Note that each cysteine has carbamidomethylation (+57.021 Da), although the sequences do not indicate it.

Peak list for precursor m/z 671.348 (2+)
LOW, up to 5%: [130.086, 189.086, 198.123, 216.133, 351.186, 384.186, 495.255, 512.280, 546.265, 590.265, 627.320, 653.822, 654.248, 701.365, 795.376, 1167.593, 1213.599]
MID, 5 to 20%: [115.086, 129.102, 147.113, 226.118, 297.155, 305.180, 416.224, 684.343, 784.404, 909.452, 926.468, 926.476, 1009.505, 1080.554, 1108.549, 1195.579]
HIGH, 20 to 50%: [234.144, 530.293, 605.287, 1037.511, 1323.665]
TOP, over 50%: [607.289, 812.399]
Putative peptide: STARPNGQPQASK - 0.99
Modified residues: none
Molecular formula: C54H92N20O20
Cleavages seen: 9 of 12
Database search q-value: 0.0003
Order not fixed by the main ion series: S1-T2, A3-R4, P5-N6
Peak assignments: y(1)-18 at 129.102; y(1)-17 at 130.086; y(1) at 147.113; b(2) at 189.086; QP-28 internal at 198.123; y(2)-18 at 216.133; QP internal at 226.118; y(2) at 234.144; PQA internal at 297.155; y(3) at 305.180; PQAS internal at 384.186; b(4) at 416.224; y(5)-18 at 512.280; y(5) at 530.293; b(11)-17^2 at 546.265; b(6) at 627.320; b(7) at 684.343; a(8) at 784.404; b(8)-17 at 795.376; b(8) at 812.399; b(9) at 909.452; y(9) at 926.468; b(10) at 1037.511; a(11) at 1080.554; b(11) at 1108.549; b(12) at 1195.579

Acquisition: The proteins were cleaved with trypsin. Mass spectrometer: Orbitrap Fusion Lumos.